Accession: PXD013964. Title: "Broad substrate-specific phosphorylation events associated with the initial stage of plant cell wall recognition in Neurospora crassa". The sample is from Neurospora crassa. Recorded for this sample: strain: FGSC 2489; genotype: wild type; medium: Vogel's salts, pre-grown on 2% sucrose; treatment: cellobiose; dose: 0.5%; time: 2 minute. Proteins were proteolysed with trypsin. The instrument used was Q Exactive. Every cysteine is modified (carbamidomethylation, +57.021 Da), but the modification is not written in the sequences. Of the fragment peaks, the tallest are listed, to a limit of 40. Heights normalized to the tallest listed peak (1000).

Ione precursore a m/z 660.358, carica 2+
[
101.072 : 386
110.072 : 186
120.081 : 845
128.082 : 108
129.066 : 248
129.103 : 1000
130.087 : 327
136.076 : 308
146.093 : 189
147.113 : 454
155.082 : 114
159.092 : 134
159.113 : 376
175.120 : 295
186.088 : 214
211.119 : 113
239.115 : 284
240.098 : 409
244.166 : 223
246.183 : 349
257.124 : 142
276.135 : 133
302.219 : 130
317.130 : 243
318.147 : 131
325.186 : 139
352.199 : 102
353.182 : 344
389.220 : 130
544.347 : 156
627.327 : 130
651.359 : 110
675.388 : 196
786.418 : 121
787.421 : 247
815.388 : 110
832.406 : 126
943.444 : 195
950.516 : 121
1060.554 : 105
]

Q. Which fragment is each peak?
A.
a(1): 101.072
F immonium: 120.081
y(1)-H2O: 129.103
y(1)-NH3: 130.087
y(1): 147.113
GQ internal: 186.088
b(2)-H2O: 239.115
b(2)-NH3: 240.098
y(2): 246.183
b(2): 257.124
FQ internal: 276.135
QMG internal: 317.130
b(3)-H2O: 352.199
b(3)-NH3: 353.182
QLF internal: 389.220
y(5): 544.347
b(5)-H2O: 627.327
precursor-H2O++: 651.359
y(6): 675.388
y(7)-NH3: 786.418
b(7)-H2O: 815.388
b(8)-H2O: 943.444
y(8): 950.516

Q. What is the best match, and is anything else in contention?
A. QQLFQMGQIVK (prob. 99%)

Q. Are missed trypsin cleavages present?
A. Zero missed sites.

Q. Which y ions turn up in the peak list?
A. y1, y2, y5, y6 and y8.

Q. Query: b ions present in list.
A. b2.

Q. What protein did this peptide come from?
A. DUF1750-domain-containing protein (NCU03101, Q7SFZ3), residues 179 to 189.